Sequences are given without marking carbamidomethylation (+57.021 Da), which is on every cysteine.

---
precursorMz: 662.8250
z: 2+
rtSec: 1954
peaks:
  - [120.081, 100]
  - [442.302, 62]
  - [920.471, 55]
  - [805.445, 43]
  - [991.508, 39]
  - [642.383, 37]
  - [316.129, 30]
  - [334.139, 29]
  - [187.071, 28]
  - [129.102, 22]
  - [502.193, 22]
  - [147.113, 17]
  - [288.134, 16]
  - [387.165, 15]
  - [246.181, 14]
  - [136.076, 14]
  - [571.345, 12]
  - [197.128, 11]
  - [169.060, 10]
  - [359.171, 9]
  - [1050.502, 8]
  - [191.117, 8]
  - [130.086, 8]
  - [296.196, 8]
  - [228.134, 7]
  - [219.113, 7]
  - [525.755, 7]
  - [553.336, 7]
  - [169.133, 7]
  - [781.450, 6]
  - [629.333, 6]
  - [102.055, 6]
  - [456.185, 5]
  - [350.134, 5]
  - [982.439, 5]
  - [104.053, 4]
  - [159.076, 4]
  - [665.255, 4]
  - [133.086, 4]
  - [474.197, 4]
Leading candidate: EGFADYAEPVVK (confident, 99%)
Modified residues: none
Elemental formula: C61H89N13O20
Monoisotopic mass: 1323.6347 Da
Precursor mass error: +0.6 ppm
Bonds covered: 9 of 11
Protein match: TOG domain-containing protein (NEZAVI_LOCUS12259, A0A9P0HL07)
Protein positions: 693-704
Observed mass: 1323.635 Da
Peak assignments: y(1) 147.11, y(2) 246.18, y(4) 442.30, y(5) 571.35, y(6) 642.38, y(7) 805.45, y(8) 920.47, y(9) 991.51, b(2) 187.07, b(3) 334.14, y(1)-18 129.10, y(1)-17 130.09, y(5)-18 553.34, b(2)-18 169.06, b(3)-18 316.13, b(4)-18 387.17, b(5)-18 502.19, b(6)-18 665.26, a(1) 102.06, a(2) 159.08, int PV-28 169.13, int FA-28 191.12, int PV 197.13, int FA 219.11, int PVV 296.20, int ADY 350.13, imm. F 120.08, imm. Y 136.08

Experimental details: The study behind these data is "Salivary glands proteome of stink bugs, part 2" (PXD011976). Biological source: Nezara viridula. Enzymatic digestion was performed using trypsin. Note that the instrument was Q Exactive Plus.